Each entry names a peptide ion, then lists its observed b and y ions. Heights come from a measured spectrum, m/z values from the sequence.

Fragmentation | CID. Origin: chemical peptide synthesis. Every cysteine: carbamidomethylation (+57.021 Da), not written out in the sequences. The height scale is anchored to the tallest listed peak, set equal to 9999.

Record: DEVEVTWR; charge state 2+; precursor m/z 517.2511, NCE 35
[175.119, 200] y1
[245.077, 5400] b2
[344.145, 3000] b3
[345.682, 500] y5++
[361.198, 1899] y2
[395.216, 1700] y6++
[459.738, 1000] y7++
[462.246, 4599] y3
[473.188, 4799] b4
[561.314, 3999] y4
[572.256, 2800] b5
[673.304, 1300] b6
[690.357, 9999] y5
[789.425, 6699] y6
[859.383, 200] b7

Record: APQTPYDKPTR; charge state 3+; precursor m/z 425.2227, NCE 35
[169.097, 1999] b2
[251.161, 1333] y4++
[373.219, 3332] y3
[390.206, 1333] y6++
[398.203, 667] b4
[438.732, 3999] y7++
[489.256, 7330] y8++
[501.314, 1333] y4
[553.285, 9999] y9++
[601.812, 3332] y10++

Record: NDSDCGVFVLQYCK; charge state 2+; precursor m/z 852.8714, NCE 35
[307.143, 700] y2
[317.109, 200] b3
[432.136, 500] b4
[470.207, 2400] y3
[557.292, 100] y9++
[592.167, 500] b5
[598.265, 3601] y4
[637.307, 200] y10++
[649.188, 200] b6
[694.820, 300] y11++
[711.349, 6601] y5
[738.336, 700] y12++
[748.257, 3601] b7
[795.850, 200] y13++
[810.418, 3300] y6
[895.325, 1100] b8
[957.486, 9999] y7
[994.393, 2500] b9
[1056.555, 700] y8
[1107.478, 1800] b10
[1113.576, 2300] y9
[1235.536, 1400] b11
[1273.607, 1400] y10
[1388.634, 900] y11
[1398.599, 700] b12
[1475.666, 500] y12
[1558.630, 400] b13

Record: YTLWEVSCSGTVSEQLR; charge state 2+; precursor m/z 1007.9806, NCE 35
[288.203, 100] y2
[378.202, 100] b3
[416.262, 1200] y3
[545.304, 1800] y4
[564.282, 600] b4
[612.288, 200] y11++
[632.336, 9999] y5
[661.822, 300] y12++
[693.324, 800] b5
[726.343, 200] y13++
[731.405, 2099] y6
[792.393, 2300] b6
[819.383, 2600] y14++
[832.452, 1500] y7
[875.925, 1999] y15++
[879.425, 700] b7
[889.474, 5000] y8
[926.449, 300] y16++
[976.506, 4799] y9
[1039.455, 700] b8
[1126.487, 1000] b9
[1136.536, 4099] y10
[1183.509, 500] b10
[1223.568, 8998] y11
[1284.557, 1100] b11
[1322.637, 3999] y12
[1383.625, 2500] b12
[1451.679, 3000] y13
[1470.657, 500] b13
[1599.700, 400] b14
[1637.759, 400] y14
[1727.758, 400] b15
[1840.842, 600] b16

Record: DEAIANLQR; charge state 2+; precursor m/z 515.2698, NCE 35
[175.119, 500] y1
[245.077, 2500] b2
[303.178, 1300] y2
[316.114, 5297] b3
[357.716, 100] y6++
[393.235, 800] y7++
[416.262, 900] y3
[429.198, 4499] b4
[457.756, 200] y8++
[500.235, 1600] b5
[530.305, 2600] y4
[601.342, 9999] y5
[614.278, 300] b6
[714.426, 2600] y6
[727.362, 700] b7
[785.463, 2199] y7
[855.421, 500] b8